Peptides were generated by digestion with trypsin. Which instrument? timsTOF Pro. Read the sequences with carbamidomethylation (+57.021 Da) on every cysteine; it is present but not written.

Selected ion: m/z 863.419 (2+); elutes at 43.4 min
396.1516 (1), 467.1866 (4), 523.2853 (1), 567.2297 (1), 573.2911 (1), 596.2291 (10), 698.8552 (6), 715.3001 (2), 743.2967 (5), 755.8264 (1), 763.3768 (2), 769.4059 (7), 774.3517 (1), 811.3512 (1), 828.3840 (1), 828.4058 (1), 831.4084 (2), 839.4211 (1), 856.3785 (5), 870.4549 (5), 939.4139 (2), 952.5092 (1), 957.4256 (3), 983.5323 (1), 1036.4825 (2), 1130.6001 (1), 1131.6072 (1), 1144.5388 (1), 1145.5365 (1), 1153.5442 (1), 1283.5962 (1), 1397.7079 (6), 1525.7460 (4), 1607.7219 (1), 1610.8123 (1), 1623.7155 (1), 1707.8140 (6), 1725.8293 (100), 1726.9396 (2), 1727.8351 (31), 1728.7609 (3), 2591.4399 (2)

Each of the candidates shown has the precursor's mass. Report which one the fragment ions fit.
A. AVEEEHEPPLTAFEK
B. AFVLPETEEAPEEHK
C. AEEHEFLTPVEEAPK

Best fit: C
Tally of matched b and y ions: 0 for A, 0 for B and 14 for C.

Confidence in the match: almost certain
Fragment matches: internal EEH at 396.1516 | b(4) at 467.1866 | y(5) at 573.2911 | b(5) at 596.2291 | y(12)++ at 698.8552 | a(6) at 715.3001 | b(6) at 743.2967 | y(13)++ at 763.3768 | y(7) at 769.4059 | a(7) at 828.3840 | b(7) at 856.3785 | y(8) at 870.4549 | b(8)-H2O at 939.4139 | b(8) at 957.4256 | y(9) at 983.5323 | y(10) at 1130.6001 | y(10) M+1 at 1131.6072 | b(10) at 1153.5442 | y(13) at 1525.7460 | parent at 1725.8293